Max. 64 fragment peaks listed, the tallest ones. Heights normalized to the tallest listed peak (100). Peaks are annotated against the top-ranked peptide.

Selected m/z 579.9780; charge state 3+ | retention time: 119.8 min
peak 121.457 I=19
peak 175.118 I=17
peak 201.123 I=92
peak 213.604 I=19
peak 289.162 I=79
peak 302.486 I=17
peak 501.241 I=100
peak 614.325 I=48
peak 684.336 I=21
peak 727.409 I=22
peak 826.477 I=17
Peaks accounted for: 175.118 (y1) | 201.123 (a2) | 289.162 (y3) | 501.241 (y5) | 614.325 (y6) | 727.409 (y7) | 826.477 (y8)
Suggested sequence: DLPADAVMVVLLPDGGR [fairly high, 90%]
PTMs: none | Calculated mass: 1736.9131 Da | Error: -0.5 ppm | Intensity explained: 83% | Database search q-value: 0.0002 | Measured neutral mass: 1736.912 Da | Order taken from the database: D1-V9, P13-D14

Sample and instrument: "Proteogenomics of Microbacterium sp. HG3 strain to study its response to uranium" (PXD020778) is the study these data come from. Organism(s): Microbacterium sp. Recorded for this sample: strain: HG3. Cleaved with trypsin. The peptides were measured on Q Exactive HF.